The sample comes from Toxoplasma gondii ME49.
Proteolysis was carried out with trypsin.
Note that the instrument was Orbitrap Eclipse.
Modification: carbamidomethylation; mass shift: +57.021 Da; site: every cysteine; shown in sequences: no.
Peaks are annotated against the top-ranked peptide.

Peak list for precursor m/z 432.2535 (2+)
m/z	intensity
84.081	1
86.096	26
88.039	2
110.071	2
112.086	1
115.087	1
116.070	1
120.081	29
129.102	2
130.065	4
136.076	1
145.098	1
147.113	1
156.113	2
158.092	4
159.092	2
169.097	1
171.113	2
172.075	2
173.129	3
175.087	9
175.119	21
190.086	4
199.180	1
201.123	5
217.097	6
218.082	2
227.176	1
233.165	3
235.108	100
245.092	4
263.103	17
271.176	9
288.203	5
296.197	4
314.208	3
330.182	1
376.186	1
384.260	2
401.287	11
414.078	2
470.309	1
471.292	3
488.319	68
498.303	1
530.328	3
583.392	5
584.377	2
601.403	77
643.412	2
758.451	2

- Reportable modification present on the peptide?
  No, none to report.

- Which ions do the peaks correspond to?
  L/I immonium 86.096, a1 88.039, R-NH3 immonium 112.086, F immonium 120.081, y1-NH3 158.092, internal LS-CO 173.129, y1 175.119, internal LL-CO 199.180, internal LS 201.123, internal LL 227.176, a2 235.108, b2-H2O 245.092, b2 263.103, y2-NH3 271.176, y2 288.203, internal LSL-H2O 296.197, internal LSL 314.208, b3 376.186, y3-NH3 384.260, y3 401.287, y4-H2O 470.309, y4-NH3 471.292, y4 488.319, y5-H2O 583.392, y5-NH3 584.377, y5 601.403

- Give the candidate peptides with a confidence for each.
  {"DFLSLLR": 0.99}

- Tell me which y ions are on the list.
  y1, y2, y3, y4 and y5.

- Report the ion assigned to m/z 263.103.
  m/z 263.103: b2, the first 2 residues (DF), charge 1+.

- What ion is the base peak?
  What appears at m/z 235.108 is a2, namely the first 2 residues (DF), charge 1+, minus CO.